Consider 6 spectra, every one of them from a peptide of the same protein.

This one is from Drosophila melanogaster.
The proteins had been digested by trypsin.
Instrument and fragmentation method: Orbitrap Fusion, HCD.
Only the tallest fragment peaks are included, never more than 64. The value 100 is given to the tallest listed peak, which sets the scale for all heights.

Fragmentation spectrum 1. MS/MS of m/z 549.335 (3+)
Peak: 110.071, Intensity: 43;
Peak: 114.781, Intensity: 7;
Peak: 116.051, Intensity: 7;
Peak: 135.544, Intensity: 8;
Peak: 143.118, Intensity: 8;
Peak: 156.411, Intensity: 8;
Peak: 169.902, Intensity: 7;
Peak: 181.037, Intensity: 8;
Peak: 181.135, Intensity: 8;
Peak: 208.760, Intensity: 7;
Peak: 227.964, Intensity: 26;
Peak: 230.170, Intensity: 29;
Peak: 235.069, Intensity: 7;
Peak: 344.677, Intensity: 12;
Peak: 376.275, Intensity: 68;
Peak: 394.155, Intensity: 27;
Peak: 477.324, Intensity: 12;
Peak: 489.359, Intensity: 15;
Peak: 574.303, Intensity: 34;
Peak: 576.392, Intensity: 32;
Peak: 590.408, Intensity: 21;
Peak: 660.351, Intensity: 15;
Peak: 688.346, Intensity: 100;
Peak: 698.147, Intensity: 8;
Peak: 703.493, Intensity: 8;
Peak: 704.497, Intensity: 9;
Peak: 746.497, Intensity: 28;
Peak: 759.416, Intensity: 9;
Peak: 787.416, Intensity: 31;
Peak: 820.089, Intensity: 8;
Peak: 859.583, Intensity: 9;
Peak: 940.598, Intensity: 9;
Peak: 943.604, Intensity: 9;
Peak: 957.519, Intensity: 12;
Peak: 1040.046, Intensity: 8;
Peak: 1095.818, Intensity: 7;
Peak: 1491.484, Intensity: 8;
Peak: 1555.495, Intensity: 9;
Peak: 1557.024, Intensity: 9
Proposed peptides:
1. [TMT6plex]-ETNNVIGISLK[TMT6plex], 99%
Marked peaks:
cleaved tag 230.170
y1 376.275
y2 489.359
b3 574.303
y3 576.392
a4 660.351
b4 688.346
y5 746.497
a5 759.416
b5 787.416
y6 859.583
b7 957.519

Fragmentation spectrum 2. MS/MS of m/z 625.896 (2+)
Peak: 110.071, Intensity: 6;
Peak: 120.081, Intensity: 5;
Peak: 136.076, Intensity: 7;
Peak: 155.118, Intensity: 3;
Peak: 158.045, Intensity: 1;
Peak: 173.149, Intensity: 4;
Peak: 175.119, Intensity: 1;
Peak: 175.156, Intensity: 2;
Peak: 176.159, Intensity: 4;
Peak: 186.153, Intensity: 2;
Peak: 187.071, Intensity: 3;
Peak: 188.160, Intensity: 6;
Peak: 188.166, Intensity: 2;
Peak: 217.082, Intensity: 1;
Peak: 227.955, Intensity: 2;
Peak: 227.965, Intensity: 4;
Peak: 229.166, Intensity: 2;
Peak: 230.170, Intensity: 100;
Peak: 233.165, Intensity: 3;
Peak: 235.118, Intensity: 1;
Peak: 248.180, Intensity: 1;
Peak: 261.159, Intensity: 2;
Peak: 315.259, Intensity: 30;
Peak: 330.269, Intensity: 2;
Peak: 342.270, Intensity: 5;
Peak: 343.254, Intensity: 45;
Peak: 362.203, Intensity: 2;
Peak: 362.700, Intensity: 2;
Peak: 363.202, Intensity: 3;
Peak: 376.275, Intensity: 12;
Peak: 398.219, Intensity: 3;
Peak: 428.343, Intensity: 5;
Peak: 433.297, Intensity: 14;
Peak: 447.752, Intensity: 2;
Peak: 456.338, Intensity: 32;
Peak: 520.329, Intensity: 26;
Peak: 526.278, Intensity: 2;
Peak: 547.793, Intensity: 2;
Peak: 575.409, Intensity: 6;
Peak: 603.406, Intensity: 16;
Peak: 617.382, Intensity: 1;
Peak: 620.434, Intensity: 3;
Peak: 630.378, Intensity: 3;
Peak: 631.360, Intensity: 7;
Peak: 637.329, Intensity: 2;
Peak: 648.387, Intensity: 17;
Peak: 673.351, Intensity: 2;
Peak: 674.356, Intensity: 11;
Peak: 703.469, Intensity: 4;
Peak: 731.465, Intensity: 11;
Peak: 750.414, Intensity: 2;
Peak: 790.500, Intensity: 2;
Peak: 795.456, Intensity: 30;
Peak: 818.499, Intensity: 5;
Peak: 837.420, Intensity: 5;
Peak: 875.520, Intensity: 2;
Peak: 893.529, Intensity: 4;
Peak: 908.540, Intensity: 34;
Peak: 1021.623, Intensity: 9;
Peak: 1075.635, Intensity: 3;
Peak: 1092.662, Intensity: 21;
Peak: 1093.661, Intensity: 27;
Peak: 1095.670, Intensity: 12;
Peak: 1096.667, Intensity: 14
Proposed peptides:
1. [TMT6plex]-ILFQSGK[TMT6plex], 99%
Marked peaks:
Imm-F 120.081
cleaved tag 230.170
int(LF-CO) 233.165
int(LF) 261.159
a1 315.259
b1 343.254
y1 376.275
a2 428.343
y2 433.297
b2 456.338
y3 520.329
a3 575.409
b3 603.406
parent-NH3²⁺ 617.382
y4-H2O 630.378
y4-NH3 631.360
y4 648.387
a4 703.469
b4 731.465
a5 790.500
y5 795.456
b5 818.499
b6 875.520
y6 908.540

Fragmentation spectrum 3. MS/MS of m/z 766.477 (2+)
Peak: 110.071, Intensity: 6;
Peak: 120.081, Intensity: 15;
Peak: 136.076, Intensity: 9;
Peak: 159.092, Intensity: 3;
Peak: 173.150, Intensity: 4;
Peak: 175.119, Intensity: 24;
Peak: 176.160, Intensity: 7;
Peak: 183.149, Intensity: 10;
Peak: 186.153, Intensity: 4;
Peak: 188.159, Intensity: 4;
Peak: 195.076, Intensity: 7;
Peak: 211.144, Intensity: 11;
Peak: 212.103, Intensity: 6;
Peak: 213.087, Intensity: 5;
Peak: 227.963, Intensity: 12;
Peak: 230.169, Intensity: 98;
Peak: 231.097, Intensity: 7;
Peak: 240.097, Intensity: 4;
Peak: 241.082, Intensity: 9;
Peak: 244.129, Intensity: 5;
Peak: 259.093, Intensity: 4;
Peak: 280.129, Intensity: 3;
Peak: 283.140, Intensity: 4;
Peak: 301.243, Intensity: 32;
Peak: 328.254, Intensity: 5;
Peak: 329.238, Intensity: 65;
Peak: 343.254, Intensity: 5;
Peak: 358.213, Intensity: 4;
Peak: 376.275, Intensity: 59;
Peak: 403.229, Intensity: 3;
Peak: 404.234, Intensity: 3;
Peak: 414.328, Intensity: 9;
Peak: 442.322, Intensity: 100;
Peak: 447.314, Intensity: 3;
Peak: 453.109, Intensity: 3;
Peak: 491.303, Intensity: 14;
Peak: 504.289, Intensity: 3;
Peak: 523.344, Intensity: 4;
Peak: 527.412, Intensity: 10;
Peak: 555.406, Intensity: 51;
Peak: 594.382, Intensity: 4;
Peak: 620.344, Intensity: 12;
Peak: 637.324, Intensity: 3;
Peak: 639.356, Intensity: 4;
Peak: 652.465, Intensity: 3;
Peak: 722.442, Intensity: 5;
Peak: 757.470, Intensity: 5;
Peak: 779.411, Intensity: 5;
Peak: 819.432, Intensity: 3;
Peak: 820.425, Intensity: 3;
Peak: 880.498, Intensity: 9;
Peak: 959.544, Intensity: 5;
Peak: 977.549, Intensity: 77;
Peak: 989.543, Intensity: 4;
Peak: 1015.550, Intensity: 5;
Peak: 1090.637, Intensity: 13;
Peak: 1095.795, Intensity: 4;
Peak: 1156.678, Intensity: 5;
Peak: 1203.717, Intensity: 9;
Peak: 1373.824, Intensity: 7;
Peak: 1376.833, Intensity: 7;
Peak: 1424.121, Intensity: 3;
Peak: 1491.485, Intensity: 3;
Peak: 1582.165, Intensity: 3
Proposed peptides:
1. [TMT6plex]-VLLPIFEDK[TMT6plex], 99%
Marked peaks:
Imm-F 120.081
int(LP-CO) 183.149
int(LP) 211.144
cleaved tag 230.169
a1 301.243
b1 329.238
int(PIF) 358.213
y1 376.275
a2 414.328
b2 442.322
y2 491.303
a3 527.412
b3 555.406
y3 620.344
b4 652.465
parent-H2O²⁺ 757.470
y5 880.498
y6-H2O 959.544
y6 977.549
y7 1090.637
b8 1156.678
y8 1203.717

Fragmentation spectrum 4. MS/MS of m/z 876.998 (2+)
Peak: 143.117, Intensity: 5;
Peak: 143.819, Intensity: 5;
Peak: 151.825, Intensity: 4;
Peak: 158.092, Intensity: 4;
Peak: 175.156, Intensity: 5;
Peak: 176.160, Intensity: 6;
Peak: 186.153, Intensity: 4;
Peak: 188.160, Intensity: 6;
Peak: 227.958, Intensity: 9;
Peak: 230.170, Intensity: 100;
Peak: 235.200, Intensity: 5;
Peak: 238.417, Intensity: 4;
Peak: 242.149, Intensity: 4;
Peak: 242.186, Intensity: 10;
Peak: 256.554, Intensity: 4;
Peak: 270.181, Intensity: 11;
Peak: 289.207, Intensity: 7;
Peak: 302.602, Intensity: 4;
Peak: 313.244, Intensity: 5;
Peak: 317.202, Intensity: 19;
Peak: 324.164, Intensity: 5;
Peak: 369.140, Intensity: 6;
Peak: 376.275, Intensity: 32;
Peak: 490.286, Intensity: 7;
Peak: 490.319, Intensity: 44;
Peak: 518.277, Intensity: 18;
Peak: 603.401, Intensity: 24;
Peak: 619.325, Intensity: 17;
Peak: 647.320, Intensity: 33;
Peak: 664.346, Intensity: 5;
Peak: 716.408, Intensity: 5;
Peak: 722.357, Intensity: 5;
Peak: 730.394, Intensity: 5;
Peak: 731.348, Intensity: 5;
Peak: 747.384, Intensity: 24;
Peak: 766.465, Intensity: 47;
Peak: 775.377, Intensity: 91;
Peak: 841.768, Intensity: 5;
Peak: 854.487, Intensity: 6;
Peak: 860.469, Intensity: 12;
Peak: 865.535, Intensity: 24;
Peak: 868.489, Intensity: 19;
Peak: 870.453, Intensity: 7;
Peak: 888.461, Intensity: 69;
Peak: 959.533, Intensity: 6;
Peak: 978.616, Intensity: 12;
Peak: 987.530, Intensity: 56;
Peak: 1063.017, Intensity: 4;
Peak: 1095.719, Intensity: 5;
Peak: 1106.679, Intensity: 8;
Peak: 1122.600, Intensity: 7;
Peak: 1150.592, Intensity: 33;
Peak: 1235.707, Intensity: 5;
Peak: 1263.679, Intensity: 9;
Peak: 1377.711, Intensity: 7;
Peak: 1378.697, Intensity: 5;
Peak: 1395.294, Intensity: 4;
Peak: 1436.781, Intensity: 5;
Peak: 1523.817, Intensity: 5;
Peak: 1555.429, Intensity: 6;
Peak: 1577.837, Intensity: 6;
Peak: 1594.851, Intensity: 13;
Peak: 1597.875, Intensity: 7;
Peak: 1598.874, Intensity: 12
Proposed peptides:
1. [TMT6plex]-SSNEQIVYINK[TMT6plex], 99%
Marked peaks:
cleaved tag 230.170
int(QI) 242.149
a1 289.207
b1 317.202
y1 376.275
a3 490.286
y2 490.319
b3 518.277
y3 603.401
a4 619.325
b4 647.320
a5 747.384
y4 766.465
b5 775.377
a6 860.469
y5 865.535
parent-NH3²⁺ 868.489
b6-H2O 870.453
b6 888.461
a7 959.533
y6 978.616
b7 987.530
y7 1106.679
a8 1122.600
b8 1150.592
y8 1235.707
b9 1263.679
b10 1377.711
y10 1436.781

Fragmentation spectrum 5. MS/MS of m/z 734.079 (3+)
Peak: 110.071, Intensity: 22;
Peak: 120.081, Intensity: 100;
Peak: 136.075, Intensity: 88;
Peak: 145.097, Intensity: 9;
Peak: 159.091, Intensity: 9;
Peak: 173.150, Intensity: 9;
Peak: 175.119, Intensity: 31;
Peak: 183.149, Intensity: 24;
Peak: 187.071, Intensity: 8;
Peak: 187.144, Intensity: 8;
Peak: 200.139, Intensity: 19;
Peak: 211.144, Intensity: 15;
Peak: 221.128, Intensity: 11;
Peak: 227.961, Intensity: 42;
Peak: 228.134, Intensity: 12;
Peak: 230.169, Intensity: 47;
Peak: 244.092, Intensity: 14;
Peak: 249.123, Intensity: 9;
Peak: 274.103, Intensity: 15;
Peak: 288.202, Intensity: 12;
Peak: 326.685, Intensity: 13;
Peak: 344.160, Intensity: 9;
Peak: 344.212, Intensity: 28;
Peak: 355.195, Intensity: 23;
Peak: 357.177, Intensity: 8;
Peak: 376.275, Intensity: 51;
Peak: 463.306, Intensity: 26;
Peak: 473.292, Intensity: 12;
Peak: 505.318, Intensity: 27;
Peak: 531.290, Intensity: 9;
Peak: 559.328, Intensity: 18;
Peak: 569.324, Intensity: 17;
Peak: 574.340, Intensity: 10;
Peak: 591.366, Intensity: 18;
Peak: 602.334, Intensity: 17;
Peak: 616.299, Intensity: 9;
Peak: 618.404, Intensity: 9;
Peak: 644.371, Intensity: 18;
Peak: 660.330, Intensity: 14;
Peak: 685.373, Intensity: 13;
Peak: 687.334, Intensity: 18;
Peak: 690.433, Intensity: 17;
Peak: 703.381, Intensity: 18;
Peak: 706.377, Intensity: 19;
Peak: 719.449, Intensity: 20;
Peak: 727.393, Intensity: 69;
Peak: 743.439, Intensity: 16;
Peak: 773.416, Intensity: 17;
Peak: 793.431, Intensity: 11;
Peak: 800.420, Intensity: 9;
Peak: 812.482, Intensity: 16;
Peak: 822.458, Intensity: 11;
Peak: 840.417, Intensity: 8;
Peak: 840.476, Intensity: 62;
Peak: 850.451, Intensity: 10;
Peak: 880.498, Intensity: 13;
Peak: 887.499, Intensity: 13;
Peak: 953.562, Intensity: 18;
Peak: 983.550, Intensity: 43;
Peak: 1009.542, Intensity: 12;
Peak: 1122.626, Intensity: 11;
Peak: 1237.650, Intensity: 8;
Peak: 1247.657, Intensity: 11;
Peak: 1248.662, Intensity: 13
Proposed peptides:
1. [TMT6plex]-NPQTGLIYTPLIENEIR, 99%
Marked peaks:
Imm-Y 136.075
y1 175.119
cleaved tag 230.169
y2 288.202
b1 344.212
int(IEN) 357.177
y4 531.290
b3 569.324
y5 660.330
b5 727.393
y6 773.416
a6 812.482
b6 840.476
b7 953.562
y8 983.550
y10 1247.657
y10+i 1248.662

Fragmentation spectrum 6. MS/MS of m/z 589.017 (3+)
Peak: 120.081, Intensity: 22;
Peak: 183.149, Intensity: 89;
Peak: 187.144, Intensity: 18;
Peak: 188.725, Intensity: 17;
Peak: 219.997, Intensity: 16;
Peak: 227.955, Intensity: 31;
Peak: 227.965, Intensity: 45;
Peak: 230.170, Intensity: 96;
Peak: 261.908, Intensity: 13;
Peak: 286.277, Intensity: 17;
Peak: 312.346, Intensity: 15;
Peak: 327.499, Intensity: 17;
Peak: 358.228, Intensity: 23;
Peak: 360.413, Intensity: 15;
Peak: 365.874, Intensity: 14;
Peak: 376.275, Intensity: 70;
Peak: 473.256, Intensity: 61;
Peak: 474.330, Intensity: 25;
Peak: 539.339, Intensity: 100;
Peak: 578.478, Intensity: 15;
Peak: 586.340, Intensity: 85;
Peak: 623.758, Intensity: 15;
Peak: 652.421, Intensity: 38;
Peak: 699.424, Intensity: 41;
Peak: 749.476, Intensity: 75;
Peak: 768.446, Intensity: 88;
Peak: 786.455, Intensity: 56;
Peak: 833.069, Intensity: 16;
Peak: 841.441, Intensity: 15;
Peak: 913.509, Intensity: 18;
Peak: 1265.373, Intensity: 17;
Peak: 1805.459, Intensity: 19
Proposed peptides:
1. [TMT6plex]-QDLISVMPIYK[TMT6plex], 99%
Marked peaks:
cleaved tag 230.170
b1 358.228
y1 376.275
b2 473.256
y2 539.339
b3 586.340
y3 652.421
b4 699.424
y4 749.476
b5-H2O 768.446
b5 786.455

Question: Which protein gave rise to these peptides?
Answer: Nuclear pore membrane glycoprotein 210 (Gp210, A1Z6H7).